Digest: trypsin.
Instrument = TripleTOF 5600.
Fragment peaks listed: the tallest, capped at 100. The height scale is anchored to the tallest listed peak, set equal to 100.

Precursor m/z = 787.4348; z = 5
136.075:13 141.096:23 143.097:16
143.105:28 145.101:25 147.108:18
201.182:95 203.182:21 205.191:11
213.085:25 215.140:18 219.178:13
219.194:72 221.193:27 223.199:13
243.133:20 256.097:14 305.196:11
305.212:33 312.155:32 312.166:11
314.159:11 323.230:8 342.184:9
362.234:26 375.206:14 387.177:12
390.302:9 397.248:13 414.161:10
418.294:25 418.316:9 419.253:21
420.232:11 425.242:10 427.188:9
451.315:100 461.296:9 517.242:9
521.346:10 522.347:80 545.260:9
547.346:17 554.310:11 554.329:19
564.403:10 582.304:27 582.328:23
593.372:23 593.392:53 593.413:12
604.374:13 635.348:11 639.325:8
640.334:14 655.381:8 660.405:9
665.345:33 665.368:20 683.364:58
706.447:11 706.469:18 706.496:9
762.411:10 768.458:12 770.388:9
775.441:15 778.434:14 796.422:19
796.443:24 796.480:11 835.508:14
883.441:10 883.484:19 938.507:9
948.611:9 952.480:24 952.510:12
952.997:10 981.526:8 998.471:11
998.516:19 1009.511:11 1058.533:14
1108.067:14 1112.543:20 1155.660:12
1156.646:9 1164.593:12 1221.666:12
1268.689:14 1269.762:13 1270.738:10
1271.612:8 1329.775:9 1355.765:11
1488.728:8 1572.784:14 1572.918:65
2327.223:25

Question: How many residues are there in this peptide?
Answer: A total of 30 residues.

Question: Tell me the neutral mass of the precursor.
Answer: From (m/z − 1.00728) × 5 we get 3932.138 Da.

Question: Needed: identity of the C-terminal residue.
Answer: That is lysine (K).

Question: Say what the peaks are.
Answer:
y1 +K[iTRAQ8plex]: 451.32
y2 +A: 522.35
y3 +A: 593.39
y4 +I: 706.47
y5 +E: 835.51
y6 +L: 948.61
b1 +[iTRAQ8plex]-G: 362.23
b2 +G: 419.25
b3 +Y: 582.33
b4 +T: 683.36
b5 +I: 796.44
b6 +S: 883.48
b7 +D: 998.52
b8 +N: 1112.54
b13²⁺: 952.51
b15²⁺ +PD: 1058.53
b16²⁺ +V: 1108.07
b17²⁺ +I: 1164.59
b4-H2O: 665.35
b5-H2O: 778.43
b19-H2O²⁺: 1268.69
a3: 554.33
int(PDV): 312.16
immonium Y: 136.08
whole tag: 305.21

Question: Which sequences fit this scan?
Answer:
* [iTRAQ8plex]-GGYTISDNSTGNK[iTRAQ8plex]PDVILIGTGSELEIAAK[iTRAQ8plex] [99%]

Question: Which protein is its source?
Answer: transketolase (Ahy_A02g006335, A0A445EA33), residues 612 to 641 (shared; other genes: 1).

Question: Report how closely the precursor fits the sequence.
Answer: With a calculated m/z of 787.4375, the error comes to -3.4 ppm.

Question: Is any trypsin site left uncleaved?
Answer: Count: 0.

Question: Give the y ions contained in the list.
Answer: y1, y2, y3, y4, y5 and y6.